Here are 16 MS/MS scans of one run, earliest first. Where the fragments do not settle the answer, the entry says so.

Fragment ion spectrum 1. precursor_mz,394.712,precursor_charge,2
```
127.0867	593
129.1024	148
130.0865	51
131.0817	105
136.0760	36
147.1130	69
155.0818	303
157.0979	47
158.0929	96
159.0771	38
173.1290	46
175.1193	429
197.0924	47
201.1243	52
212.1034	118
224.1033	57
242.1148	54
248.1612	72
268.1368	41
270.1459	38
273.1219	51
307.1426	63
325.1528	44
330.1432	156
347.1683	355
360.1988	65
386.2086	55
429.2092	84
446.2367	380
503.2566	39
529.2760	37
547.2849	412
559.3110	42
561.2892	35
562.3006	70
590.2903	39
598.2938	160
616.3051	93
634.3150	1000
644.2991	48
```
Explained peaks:
y1-H2O	129.10
y1-NH3	130.09
a2	131.08
y1	147.11
b2	159.08
b3-H2O	212.10
y2	248.16
y5	559.31
Peptide call: SAAET(-h2o)VTK
Assignment confidence: 15%
Other contenders: S(-h2o)AAETVTK, 15%; SAAE(-h2o)TVTK, 10%

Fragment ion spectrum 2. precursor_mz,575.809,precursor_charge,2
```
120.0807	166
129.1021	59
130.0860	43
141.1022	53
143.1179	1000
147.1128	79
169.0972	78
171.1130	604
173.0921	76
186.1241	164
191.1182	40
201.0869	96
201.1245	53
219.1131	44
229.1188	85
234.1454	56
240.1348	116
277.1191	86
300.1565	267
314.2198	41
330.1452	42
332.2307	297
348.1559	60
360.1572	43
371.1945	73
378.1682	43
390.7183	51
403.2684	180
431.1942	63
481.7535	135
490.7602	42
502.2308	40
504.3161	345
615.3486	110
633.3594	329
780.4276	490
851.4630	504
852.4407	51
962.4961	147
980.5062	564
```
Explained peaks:
imm F	120.08
y1-H2O	129.10
y1-NH3	130.09
a2	143.12
y1	147.11
b2	171.11
internal TA	173.09
internal AF-CO	191.12
internal EA	201.09
internal VE-CO	201.12
internal AF	219.11
internal VE	229.12
internal FE	277.12
b3	300.16
y2-H2O	314.22
internal EAF-H2O	330.15
y2	332.23
internal EAF	348.16
internal FET-H2O	360.16
b4	371.19
internal FET	378.17
y6++	390.72
y3	403.27
y8-H2O++	481.75
y8++	490.76
y4	504.32
y5-H2O	615.35
y5	633.36
y6	780.43
y7	851.46
y8-H2O	962.50
y8	980.51
Peptide call: AVEAFETAK(cam)K
Assignment confidence: 90%

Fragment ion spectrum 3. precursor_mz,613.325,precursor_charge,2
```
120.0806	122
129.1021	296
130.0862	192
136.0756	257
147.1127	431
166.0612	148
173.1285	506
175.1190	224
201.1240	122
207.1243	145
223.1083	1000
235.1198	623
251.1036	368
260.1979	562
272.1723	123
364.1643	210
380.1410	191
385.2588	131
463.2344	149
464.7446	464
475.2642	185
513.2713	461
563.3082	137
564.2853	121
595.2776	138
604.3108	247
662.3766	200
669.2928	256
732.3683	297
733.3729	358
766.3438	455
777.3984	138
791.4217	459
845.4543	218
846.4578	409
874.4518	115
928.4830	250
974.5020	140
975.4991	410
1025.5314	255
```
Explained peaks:
y1-H2O	129.10
y1-NH3	130.09
y1	147.11
a2	173.13
b2	201.12
y2	260.20
internal PHE	364.16
internal PHEV	463.23
y8++	464.74
y9++	513.27
y5	563.31
b5	564.29
y6	662.38
y7	791.42
y8	928.48
y9	1025.53
Peptide call: SLPHEVTSDIK
Assignment confidence: 99%

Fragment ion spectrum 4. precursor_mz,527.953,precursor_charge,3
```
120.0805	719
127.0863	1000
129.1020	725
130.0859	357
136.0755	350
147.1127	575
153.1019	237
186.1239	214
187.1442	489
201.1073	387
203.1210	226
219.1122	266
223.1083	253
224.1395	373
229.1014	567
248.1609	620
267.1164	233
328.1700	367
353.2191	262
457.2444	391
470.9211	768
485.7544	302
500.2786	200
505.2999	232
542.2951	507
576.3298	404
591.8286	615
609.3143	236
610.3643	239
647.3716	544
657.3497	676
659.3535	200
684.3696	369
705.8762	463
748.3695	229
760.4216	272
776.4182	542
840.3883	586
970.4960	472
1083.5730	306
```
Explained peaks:
y1-H2O	129.10
y1-NH3	130.09
y1	147.11
internal PM-CO	201.11
internal PM	229.10
y2	248.16
internal PMV	328.17
y9++	457.24
y14+++	470.92
y10++	485.75
y5	505.30
y11++	542.30
y6	576.33
y12++	591.83
b12-H2O++	609.31
y7	647.37
y13++	657.35
y14++	705.88
y8	776.42
y10	970.50
y11	1083.57
Peptide call: K(carb)PMVLGHEAAGTVTK
Assignment confidence: 90%

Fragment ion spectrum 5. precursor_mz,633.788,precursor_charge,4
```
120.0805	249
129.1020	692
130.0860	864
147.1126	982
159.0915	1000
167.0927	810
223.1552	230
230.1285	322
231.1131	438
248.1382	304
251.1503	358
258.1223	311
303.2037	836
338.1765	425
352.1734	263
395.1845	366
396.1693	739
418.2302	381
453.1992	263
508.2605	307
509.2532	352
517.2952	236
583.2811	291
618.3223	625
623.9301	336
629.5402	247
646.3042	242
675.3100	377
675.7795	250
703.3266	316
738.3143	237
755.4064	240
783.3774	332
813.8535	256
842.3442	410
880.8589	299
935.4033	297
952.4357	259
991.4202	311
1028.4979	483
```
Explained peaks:
imm F	120.08
y1-H2O	129.10
y1-NH3	130.09
y1	147.11
imm W	159.09
internal HL-CO	223.16
a2	248.14
internal HL	251.15
b2-H2O	258.12
y3	303.20
b5-NH3++	352.17
b3-H2O	395.18
b3-NH3	396.17
y4	418.23
b4-H2O	508.26
b4-NH3	509.25
y5	517.30
y11++	583.28
prec-NH3++++	629.54
b11-NH3++	675.78
b5-NH3	703.33
y7	755.41
y16++	813.85
b15-NH3++	880.86
y10	1028.50
Peptide call: QFHLH(cam)WGSSDDHGSEHTVDGVK
Assignment confidence: 10%
Other contenders: QFHLHWGSSDDH(cam)GSEHTVDGVK, 10%; QFHLHWGSSDD(cam)HGSEHTVDGVK, 10%; QFHLHWGSSD(cam)DHGSEHTVDGVK, 10%

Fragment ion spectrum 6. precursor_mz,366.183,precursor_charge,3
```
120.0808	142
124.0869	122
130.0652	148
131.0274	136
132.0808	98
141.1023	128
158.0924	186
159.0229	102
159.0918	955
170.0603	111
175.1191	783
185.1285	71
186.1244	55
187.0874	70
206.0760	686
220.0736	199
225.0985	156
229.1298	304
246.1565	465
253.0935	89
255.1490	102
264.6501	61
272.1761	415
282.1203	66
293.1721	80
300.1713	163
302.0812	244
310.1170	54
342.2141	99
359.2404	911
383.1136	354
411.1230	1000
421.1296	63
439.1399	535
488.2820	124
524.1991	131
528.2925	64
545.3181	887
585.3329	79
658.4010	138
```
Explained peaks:
y1-NH3	158.09
imm W	159.09
y1	175.12
internal IA	185.13
b4++	220.07
y2-NH3	229.13
y2	246.16
y4-NH3++	264.65
internal LW-CO	272.18
internal LW	300.17
b3	302.08
y3-NH3	342.21
y3	359.24
b4-H2O	421.13
b4	439.14
y4-NH3	528.29
y4	545.32
y5	658.40
Peptide call: M(ox)GD(-h2o)HLWIAR
Assignment confidence: 85%

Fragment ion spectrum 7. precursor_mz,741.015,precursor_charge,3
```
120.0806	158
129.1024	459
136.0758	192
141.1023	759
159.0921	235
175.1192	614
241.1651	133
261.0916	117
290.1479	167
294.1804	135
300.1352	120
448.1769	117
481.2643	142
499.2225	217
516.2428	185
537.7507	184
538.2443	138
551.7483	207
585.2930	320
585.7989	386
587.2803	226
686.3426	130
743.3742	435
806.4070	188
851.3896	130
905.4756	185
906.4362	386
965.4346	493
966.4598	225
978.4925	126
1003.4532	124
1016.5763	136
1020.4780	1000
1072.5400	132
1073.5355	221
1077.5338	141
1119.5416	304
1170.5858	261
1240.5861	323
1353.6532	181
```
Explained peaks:
imm F	120.08
imm Y	136.08
imm W	159.09
y1	175.12
y2	290.15
b2-NH3	300.14
y4-NH3	499.22
y4	516.24
b8++	551.75
y5	587.28
y6	686.34
y7	743.37
b6	851.39
y8	906.44
b7	965.43
b16++	966.46
y9-NH3	1003.45
y9	1020.48
y10	1119.54
Peptide call: KM(cam)NSWFNHVNYGVAPEDR
Assignment confidence: 40%
Other contenders: K(cam)MNSWFNHVNYGVAPEDR, 15%; (cam)-KMNSWFNHVNYGVAPEDR, 5%

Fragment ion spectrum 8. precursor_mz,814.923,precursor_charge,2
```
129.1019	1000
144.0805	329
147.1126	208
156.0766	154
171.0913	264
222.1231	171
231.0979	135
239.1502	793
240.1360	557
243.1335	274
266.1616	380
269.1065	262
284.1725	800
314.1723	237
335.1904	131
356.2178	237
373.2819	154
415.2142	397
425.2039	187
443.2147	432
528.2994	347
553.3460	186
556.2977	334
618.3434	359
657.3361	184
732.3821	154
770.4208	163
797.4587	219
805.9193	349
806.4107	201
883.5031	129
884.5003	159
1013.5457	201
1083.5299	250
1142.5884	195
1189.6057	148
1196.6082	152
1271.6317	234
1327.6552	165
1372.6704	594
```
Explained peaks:
y1-H2O	129.10
y1	147.11
b2-H2O	239.15
b2-NH3	240.14
y2-H2O	266.16
y2	284.17
internal ELL	356.22
y3	415.21
y4	528.30
y5	657.34
y6	770.42
prec-NH3++	805.92
y7	883.50
y7 13C	884.50
b9-NH3	1083.53
b10-NH3	1196.61
b11-NH3	1327.66
Peptide call: QKTEEELLEIMHK picked at isotope +1
Assignment confidence: 99%

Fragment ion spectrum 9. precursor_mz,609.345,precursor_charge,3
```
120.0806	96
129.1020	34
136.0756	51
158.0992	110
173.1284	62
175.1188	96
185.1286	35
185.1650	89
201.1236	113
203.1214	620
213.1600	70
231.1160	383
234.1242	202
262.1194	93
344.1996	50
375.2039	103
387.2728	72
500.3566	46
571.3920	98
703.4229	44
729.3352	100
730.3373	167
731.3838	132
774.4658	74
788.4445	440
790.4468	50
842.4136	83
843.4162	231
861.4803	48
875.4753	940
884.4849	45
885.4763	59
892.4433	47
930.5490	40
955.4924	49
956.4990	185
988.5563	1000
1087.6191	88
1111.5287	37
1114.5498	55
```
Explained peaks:
y1	175.12
a2	185.17
b2	213.16
y5	703.42
y6	774.47
y8	930.55
Peptide call: VLVETEGPAGVAVMK(cam)LR
Assignment confidence: 35%

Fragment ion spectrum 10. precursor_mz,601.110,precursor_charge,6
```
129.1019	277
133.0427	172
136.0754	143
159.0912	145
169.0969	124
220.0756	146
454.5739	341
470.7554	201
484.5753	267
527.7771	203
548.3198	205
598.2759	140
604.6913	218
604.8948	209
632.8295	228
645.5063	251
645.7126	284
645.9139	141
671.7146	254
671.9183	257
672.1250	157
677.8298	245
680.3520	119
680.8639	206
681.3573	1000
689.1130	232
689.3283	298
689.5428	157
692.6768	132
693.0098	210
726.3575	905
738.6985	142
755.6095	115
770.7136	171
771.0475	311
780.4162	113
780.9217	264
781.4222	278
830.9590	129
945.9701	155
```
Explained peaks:
a1	133.04
imm Y	136.08
imm W	159.09
a2	220.08
y12+++	484.58
y8++	527.78
y11++	677.83
y16+++	692.68
y16+++ 13C	693.01
y12++	726.36
y18+++	770.71
y18+++ 13C	771.05
Peptide call: C(cam)SMGFHAGWEQPHWFYKPGQDTQYRPSFR picked at isotope +1
Assignment confidence: 60%

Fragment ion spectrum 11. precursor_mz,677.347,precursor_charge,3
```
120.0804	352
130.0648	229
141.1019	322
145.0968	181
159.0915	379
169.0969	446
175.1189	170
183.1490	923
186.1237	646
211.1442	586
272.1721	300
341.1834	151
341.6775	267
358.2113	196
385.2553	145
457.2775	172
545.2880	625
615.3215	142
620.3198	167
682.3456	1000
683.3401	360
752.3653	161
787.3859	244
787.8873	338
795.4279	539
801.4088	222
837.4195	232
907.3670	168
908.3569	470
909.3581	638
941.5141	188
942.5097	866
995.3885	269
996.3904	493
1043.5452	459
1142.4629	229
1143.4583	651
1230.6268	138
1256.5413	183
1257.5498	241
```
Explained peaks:
imm F	120.08
a2	145.10
imm W	159.09
y1	175.12
internal LP-CO	183.15
internal LP	211.14
y2	272.17
b3-NH3	341.18
y5++	341.68
b3	358.21
y3	385.26
b4	457.28
y4	545.29
y9++	615.32
y5	682.35
y13++	787.39
y13++ 13C	787.89
y6	795.43
b8	801.41
y7	942.51
y8	1043.55
Peptide call: TAK(cam)VAASDWTFLHC(cam)LPR
Assignment confidence: 60%
Other contenders: (cam)-TAKVAASDWTFLHC(cam)LPR, 10%

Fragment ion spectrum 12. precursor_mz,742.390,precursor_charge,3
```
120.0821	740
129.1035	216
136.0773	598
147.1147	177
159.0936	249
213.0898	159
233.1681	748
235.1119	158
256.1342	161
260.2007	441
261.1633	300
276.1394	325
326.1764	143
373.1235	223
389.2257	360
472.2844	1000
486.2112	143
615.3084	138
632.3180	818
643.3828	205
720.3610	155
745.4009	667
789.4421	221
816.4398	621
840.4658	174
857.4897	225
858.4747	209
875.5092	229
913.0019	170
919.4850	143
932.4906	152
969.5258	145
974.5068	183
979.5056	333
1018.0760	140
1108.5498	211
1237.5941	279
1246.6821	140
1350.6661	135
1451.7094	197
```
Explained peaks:
imm F	120.08
y1-H2O	129.10
imm Y	136.08
y1	147.11
internal PD	213.09
a2	233.17
internal YA	235.11
y2	260.20
b2	261.16
internal FQ	276.14
internal PDL	326.18
internal C(cam)PD	373.12
b3	389.23
y4	472.28
internal IC(cam)PD	486.21
y5	632.32
y6	745.40
y7	816.44
b7	875.51
y16-NH3++	974.51
y8	979.51
y9	1108.55
y10	1237.59
b10	1246.68
Peptide call: IFQISK(cam)TIEEYAIC(cam)PDLK
Assignment confidence: 70%

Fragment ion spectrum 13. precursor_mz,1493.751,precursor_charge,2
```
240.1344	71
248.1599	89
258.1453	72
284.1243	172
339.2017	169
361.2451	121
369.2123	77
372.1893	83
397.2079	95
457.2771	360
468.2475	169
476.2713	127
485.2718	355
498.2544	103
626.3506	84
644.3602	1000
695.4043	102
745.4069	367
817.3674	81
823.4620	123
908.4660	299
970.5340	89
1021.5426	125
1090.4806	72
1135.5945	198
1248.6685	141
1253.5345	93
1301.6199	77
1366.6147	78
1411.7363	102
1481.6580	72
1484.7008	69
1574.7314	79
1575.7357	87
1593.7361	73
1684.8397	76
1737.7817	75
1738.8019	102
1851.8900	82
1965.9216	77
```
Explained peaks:
b2-H2O	240.13
y2	248.16
b2	258.15
internal PAD	284.12
internal PLQ	339.20
y3	361.25
b3	372.19
internal PADL	397.21
a4	457.28
b4-NH3	468.25
y4	476.27
b4	485.27
internal PADLT	498.25
y6-H2O	626.35
y6	644.36
b6	695.40
y7	745.41
b7	823.46
y8	908.47
b8	970.53
y9	1021.54
y10	1135.59
y11	1248.67
b11	1301.62
y12	1411.74
prec-NH3++	1484.70
b13	1574.73
b13 13C	1575.74
y14	1684.84
b14	1737.78
Peptide call: KENIPLQFSEDC(cam)LYLNIYTPADLTK picked at isotope +1
Assignment confidence: 99%

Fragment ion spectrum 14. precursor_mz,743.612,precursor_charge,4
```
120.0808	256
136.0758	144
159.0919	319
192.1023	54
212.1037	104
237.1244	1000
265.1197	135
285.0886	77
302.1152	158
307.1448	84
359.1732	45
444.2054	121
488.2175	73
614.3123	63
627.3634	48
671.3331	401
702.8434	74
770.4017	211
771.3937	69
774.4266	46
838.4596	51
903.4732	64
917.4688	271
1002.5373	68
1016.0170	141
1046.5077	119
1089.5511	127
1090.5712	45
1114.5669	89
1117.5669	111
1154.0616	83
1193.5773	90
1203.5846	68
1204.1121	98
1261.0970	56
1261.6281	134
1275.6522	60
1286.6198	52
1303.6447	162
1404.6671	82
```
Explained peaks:
imm F	120.08
imm Y	136.08
imm W	159.09
internal PN	212.10
a2	237.12
b2	265.12
internal WD	302.12
y2	307.14
internal PNF	359.17
y3	444.21
internal PNFE	488.22
y5	614.31
internal PRPYL	627.36
y6	671.33
y12++	702.84
y7	770.40
y8	917.47
y17++	1016.02
y9	1046.51
y18++	1089.55
y19++	1154.06
y10	1193.58
y20++	1203.58
y21++	1261.10
y12	1404.67
Peptide call: TYWDVEFPRPYLPNFEFVGGLHC(cam)K
Assignment confidence: 99%

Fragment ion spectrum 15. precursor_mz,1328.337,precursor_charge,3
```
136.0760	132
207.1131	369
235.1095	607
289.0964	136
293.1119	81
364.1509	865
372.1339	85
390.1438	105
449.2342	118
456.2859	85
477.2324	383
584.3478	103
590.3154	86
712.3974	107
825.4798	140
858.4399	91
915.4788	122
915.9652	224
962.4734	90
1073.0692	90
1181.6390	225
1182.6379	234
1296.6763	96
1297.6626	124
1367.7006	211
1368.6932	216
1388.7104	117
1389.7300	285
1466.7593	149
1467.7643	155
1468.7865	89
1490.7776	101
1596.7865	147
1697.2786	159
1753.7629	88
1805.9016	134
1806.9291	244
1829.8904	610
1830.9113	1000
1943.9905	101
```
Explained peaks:
imm Y	136.08
a2	207.11
b2	235.11
internal C(cam)Q	289.10
internal YE	293.11
b3	364.15
internal C(cam)QT	390.14
a4	449.23
y4	456.29
b4	477.23
y5	584.35
b5	590.32
y6	712.40
y7	825.48
y15-H2O++	858.44
y16++	915.97
y10	1182.64
y11	1297.66
y12	1368.69
y13	1467.76
y14	1596.79
y16	1830.91
y17	1943.99
Peptide call: AYEIIC(cam)QTMQENSGLVVTLPHEVADEQ(deam)VLQQALRP picked at isotope +2
Assignment confidence: 90%

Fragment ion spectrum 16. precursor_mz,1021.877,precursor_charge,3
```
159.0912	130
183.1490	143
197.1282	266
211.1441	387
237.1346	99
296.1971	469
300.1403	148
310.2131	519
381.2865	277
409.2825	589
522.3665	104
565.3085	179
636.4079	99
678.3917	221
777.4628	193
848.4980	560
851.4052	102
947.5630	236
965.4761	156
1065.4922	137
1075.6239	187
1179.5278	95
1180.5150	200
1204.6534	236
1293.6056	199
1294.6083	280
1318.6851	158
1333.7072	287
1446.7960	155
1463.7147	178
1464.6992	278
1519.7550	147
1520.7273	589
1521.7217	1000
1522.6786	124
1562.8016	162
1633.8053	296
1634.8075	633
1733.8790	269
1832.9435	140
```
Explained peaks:
b2-H2O	197.13
y5	565.31
y6	678.39
y7	777.46
y8	848.50
y9	947.56
y10	1075.62
y11	1204.65
b11	1318.69
y12	1333.71
y13	1446.80
y17	1832.94
Peptide call: LTELLK(cam)QGQYSPMAIEEQVAVIYAGVR
Assignment confidence: 35%

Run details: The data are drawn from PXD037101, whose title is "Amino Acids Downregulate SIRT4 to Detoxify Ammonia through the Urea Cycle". This one is from Mus musculus. Sample conditions: material: liver; extract: carbamyl-lysine peptide immunoenrichment. The proteins had been digested by trypsin. MS instrument: Orbitrap Fusion Lumos | fragmentation: HCD.